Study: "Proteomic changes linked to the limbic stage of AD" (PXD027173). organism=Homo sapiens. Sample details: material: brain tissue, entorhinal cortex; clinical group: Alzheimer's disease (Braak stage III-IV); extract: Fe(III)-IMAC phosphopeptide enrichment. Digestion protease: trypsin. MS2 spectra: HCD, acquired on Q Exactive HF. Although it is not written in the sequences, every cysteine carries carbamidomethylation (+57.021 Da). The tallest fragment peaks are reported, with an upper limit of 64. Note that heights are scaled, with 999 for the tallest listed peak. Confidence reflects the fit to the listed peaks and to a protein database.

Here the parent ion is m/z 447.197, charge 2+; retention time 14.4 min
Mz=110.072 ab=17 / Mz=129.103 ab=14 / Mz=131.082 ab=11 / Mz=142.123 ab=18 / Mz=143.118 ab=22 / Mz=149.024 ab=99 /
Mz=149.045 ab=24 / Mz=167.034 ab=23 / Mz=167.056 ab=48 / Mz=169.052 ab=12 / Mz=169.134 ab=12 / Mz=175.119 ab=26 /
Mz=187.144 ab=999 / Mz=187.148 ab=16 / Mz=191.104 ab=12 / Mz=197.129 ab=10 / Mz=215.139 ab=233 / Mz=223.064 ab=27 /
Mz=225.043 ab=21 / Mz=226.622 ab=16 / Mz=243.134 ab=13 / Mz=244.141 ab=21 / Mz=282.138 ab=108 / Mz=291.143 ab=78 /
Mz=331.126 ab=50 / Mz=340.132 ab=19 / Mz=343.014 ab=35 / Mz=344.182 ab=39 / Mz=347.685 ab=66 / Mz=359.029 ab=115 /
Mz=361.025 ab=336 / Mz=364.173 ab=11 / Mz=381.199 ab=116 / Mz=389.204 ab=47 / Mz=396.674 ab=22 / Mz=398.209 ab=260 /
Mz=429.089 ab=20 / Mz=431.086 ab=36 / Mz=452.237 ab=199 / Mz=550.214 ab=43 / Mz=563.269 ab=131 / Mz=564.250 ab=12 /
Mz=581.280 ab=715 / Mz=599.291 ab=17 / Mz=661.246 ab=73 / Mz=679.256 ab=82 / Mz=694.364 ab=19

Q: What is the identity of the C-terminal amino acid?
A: R = arginine.

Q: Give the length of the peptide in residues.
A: Peptide length = 7 residues.

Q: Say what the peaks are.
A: 175.119: y1 +R; 550.214: y4 +AHS[+79.9663]; 679.256: y5 +E; 340.132: y5(2+); 396.674: y6(2+) +I; 215.139: b2 +TI; 344.182: b3 +E; 244.141: y2-H3PO4; 381.199: y3-H3PO4; 452.237: y4-H3PO4; 226.622: y4-H3PO4(2+); 581.280: y5-H3PO4; 661.246: y5-H2O; 291.143: y5-H3PO4(2+); 331.126: y5-H2O(2+); 694.364: y6-H3PO4; 347.685: y6-H3PO4(2+); 197.129: b2-H2O; 187.144: a2; 398.209: precursor-H3PO4(2+); 243.134: int. IE; 110.072: Imm-H

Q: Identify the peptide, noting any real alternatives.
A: TIEAHS[+79.9663]R
Confidence: 0.99

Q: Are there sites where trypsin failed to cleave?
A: None.

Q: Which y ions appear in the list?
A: y1, y4, y5 and y6.

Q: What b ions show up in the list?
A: b2 and b3.